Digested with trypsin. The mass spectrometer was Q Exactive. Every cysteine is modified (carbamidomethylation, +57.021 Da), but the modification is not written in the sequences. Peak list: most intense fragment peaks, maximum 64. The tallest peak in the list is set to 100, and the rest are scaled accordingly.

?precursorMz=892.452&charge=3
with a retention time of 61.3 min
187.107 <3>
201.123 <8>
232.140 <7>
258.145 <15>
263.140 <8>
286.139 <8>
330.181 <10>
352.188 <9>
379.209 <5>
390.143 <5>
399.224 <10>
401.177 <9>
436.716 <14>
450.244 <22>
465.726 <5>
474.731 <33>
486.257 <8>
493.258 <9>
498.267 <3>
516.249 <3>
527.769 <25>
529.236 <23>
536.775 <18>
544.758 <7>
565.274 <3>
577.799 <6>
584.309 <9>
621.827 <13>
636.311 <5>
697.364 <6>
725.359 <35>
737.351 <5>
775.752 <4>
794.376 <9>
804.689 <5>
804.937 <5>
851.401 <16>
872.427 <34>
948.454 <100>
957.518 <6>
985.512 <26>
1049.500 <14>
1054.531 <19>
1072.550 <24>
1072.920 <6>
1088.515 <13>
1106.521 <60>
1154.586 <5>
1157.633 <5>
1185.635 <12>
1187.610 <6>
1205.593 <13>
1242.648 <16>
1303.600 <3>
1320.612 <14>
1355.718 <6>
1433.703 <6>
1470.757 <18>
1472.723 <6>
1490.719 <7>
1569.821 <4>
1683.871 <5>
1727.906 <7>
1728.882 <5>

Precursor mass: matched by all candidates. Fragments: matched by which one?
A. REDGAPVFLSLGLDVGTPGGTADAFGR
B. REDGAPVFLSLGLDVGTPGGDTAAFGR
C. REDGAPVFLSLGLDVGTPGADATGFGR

A

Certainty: 99%
Fragment matches:
232.14,y2
379.21,y3
450.24,y4
565.27,y5
636.31,y6
737.35,y7
794.38,y8
851.40,y9
948.45,y10
474.73,y10(2+)
1049.50,y11
1106.52,y12
1205.59,y13
1320.61,y14
1433.70,y15
1490.72,y16
401.18,b3
529.24,b5
725.36,b7
872.43,b8
436.72,b8(2+)
985.51,b9
493.26,b9(2+)
1072.55,b10
536.78,b10(2+)
1185.64,b11
1242.65,b12
621.83,b12(2+)
1355.72,b13
1470.76,b14
1569.82,b15
1727.91,b17
465.73,y10-18(2+)
516.25,y11-18(2+)
1088.52,y12-18
544.76,y12-18(2+)
1303.60,y14-17
1472.72,y16-18
1054.53,b10-18
527.77,b10-18(2+)
584.31,b11-18(2+)
697.36,a7
957.52,a9
1157.63,a11
201.12,int LS
258.15,int SLG
286.14,int GLD
399.22,int LGLD